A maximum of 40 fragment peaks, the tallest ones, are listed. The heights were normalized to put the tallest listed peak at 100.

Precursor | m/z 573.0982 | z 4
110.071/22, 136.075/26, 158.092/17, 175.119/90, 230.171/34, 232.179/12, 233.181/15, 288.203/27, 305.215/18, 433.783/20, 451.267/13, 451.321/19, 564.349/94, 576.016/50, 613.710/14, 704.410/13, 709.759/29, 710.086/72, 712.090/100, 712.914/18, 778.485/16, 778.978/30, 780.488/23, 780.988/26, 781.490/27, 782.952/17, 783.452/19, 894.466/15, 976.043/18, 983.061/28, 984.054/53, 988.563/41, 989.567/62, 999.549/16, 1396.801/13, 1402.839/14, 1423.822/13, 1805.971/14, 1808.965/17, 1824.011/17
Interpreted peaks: 175.119 -> y1, 288.203 -> y2, 451.267 -> y3, 564.349 -> y4, 894.466 -> y7, 1423.822 -> y9, 433.783 -> b2(2+), 576.016 -> b7(3+), 613.710 -> b8(3+), 158.092 -> y1-17, 136.075 -> immonium Y, 305.215 -> whole tag
Top hit: [TMTpro]-K[TMTpro]EPK[TMTpro]SQDIYLR [99%]
PTMs: a TMTpro tag on the N-terminus, a TMTpro tag on K1 and a TMTpro tag on K4 | Chemical formula: C85[13C]21H176N20[15N]6O28 | Calculated mass: 2288.3674 Da | Error: -1.6 ppm | Intensity explained: 34% | Organism: Homo sapiens

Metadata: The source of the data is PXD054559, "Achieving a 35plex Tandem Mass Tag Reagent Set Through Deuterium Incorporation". Taxon: Homo sapiens. The sample: material: cells. The digestion used trypsin. Note that fragmentation was by HCD.